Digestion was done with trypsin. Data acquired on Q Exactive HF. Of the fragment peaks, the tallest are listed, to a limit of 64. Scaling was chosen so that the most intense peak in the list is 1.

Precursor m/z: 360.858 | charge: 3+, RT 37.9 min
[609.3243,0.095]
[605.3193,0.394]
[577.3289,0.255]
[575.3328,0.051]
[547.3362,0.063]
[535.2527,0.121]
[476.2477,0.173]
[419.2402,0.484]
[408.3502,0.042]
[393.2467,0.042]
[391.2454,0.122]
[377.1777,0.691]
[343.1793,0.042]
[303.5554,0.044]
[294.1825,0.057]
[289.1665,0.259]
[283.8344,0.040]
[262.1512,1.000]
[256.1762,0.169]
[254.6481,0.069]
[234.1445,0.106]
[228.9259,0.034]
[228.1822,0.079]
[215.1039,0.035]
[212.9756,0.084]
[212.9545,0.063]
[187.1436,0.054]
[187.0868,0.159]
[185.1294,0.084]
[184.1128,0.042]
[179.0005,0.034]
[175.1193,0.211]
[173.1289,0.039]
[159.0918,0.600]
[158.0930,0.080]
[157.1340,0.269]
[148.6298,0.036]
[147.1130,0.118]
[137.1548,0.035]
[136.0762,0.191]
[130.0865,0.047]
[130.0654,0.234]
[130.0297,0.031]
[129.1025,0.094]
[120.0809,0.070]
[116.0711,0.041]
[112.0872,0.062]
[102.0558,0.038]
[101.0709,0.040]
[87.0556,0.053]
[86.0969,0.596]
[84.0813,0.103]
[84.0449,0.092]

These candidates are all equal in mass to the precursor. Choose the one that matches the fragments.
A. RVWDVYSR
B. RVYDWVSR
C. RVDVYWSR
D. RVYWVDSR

D. The number of matched b and y ions is 3 for A, 4 for B, 3 for C and 7 for D.

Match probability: 0.99
Peak identities:
- 112.0872: immonium R-NH3
- 120.0809: b2-NH3^2+
- 136.0762: immonium Y
- 158.0930: y1-NH3
- 159.0918: immonium W
- 175.1193: y1
- 215.1039: int. VD
- 228.1822: a2
- 256.1762: b2
- 262.1512: y2
- 377.1777: y3
- 391.2454: a3
- 419.2402: b3
- 476.2477: y4
- 577.3289: a4
- 605.3193: b4